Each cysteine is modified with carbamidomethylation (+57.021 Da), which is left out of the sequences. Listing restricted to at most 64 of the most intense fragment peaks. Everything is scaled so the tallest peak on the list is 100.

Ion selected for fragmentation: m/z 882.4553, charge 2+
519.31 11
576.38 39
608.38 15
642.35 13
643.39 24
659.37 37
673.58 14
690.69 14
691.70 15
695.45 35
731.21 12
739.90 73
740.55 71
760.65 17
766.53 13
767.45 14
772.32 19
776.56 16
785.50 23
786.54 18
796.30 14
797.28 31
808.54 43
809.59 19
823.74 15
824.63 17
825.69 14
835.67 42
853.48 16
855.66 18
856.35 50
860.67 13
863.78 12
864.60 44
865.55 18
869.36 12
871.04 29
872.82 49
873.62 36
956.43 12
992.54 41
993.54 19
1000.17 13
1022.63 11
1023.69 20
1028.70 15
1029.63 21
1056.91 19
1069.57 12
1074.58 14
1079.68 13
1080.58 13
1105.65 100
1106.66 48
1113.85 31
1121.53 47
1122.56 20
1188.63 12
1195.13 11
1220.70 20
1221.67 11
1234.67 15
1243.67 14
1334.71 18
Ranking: {"IGDPFLEDTTVGATISK": "secure, 99%"}
Modified residues: none
Mass error: -1.6 ppm
Share of listed intensity explained: 22%
Bonds covered: 7 of 16
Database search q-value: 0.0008
Source protein: Betaine aldehyde dehydrogenase (CGI_10007355, K1Q463)
Stretches of unproven order: I1-D3, P4-F5, D8-T9, T10-V11, A13-K17
Fragment assignments:
- 519.31: y5
- 576.38: y6
- 643.39: b6
- 739.90: y14²⁺
- 772.32: b7
- 776.56: y8
- 869.36: b8-H2O
- 992.54: y10
- 993.54: y10 iso1
- 1121.53: y11
- 1122.56: y11 iso1
- 1188.63: b11
- 1234.67: y12

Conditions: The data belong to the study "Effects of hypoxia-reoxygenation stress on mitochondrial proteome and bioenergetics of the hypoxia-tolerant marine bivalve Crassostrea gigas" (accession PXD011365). Organism(s): Magallana gigas. Conditions of this sample: material: gill mitochondria; extract: phosphoprotein-enriched mitochondrial proteins. The proteins underwent trypsin digestion. Fragment m/z values are accurate only to about 0.5.